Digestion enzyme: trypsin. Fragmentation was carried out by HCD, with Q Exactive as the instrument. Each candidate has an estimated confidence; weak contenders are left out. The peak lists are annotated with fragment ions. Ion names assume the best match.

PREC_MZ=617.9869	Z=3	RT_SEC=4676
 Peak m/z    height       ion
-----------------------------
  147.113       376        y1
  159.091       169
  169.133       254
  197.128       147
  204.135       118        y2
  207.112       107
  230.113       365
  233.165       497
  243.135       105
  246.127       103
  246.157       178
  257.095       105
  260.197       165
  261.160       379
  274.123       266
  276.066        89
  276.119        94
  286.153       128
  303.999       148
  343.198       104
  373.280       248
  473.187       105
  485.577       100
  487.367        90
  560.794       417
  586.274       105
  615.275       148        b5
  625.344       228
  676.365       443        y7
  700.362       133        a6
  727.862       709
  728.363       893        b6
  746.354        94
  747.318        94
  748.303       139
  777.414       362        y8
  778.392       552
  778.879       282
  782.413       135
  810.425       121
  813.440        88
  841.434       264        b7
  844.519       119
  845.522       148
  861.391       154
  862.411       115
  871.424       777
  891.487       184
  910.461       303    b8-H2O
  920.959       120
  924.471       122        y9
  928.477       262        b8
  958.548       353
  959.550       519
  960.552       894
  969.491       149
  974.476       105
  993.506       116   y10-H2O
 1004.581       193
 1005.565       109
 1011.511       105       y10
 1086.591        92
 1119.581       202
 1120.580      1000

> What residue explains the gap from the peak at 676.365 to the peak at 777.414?
Observed 101.049, residue mass 101.048, matched to threonine (T).

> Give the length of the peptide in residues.
17 residues long.

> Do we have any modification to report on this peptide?
None to report.

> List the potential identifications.
DERVDLLSFTGSTQVGK
Confidence: 0.99

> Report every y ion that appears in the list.
y1, y2, y7, y8, y9 and y10.